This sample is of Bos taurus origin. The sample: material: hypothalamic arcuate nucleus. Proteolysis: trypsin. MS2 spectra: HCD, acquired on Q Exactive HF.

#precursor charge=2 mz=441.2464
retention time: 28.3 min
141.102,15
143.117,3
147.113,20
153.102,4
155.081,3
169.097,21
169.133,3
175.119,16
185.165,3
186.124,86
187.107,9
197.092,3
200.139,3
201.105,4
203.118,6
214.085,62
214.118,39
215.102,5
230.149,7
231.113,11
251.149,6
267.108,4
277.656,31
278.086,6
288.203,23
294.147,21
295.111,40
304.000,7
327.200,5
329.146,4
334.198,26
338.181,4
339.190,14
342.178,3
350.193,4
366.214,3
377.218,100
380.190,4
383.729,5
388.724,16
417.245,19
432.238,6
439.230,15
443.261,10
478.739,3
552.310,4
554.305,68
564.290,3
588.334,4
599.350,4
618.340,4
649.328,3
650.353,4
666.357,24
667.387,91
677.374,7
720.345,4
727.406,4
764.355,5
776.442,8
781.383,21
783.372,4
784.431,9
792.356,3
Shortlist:
* PGGAGVPAAGK | 0.55
* something else | 0.45
Peak labels: 147.113 y1 +K, 443.261 y5, 599.350 y7 +GV, 727.406 y9 +GA, 784.431 y10 +G, 155.081 b2 +PG, 439.230 b6, 186.124 y2-H2O, 187.107 y2-NH3, 432.238 precursor-H2O++